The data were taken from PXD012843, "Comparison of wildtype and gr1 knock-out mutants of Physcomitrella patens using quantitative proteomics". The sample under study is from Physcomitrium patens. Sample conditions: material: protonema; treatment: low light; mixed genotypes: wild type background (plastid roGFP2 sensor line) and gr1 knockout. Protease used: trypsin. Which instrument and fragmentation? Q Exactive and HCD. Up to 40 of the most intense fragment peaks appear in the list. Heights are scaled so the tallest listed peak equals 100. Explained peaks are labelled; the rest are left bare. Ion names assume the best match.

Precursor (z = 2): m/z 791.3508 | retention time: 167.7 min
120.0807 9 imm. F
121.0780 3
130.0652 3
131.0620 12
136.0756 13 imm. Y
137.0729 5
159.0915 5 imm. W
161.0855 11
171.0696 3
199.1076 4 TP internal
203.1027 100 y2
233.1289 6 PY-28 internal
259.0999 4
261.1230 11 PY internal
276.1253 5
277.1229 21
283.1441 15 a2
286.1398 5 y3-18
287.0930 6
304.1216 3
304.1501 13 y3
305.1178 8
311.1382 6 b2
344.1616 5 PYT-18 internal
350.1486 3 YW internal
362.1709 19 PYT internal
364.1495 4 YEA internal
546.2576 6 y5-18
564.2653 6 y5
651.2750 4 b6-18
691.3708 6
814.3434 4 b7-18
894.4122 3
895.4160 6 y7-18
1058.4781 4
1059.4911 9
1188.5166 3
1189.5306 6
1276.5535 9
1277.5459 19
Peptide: FYEAGTYWPYTPS
Conf.: 90%
Formula: C78H96N14O22; Calculated mass: 1580.6824 Da; Error: +3.0 ppm; Bonds covered: 4 of 12; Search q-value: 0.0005; Precursor neutral mass: 1580.687 Da